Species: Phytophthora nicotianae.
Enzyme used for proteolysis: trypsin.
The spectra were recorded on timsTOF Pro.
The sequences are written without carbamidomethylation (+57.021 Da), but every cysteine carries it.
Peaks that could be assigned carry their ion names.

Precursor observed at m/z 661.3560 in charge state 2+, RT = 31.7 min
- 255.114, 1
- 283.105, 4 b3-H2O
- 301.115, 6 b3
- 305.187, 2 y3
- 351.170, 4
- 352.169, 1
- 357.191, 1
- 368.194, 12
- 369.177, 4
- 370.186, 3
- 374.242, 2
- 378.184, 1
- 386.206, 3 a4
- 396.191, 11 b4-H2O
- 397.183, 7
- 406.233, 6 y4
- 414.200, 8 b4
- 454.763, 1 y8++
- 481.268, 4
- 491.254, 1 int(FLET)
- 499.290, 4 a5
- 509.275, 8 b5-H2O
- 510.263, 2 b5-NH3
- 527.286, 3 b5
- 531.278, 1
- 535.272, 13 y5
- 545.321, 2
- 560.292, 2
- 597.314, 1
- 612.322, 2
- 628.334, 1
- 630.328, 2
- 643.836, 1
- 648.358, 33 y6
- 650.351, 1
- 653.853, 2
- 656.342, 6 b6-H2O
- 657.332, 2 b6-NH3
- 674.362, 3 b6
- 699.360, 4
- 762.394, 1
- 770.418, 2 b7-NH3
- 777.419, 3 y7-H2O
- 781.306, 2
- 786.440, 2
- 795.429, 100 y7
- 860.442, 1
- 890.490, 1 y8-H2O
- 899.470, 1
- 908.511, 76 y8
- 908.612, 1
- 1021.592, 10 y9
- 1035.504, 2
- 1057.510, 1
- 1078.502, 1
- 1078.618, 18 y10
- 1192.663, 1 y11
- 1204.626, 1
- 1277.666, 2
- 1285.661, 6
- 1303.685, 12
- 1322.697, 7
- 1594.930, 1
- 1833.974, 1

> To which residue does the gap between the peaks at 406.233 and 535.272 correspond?
Taking the difference yields 129.039, in agreement with glutamate (E), residue mass 129.043.

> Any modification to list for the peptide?
No modification to report.

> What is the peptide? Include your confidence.
1. ENGLIFLETSAK (confidence 99%)

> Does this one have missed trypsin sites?
No, none.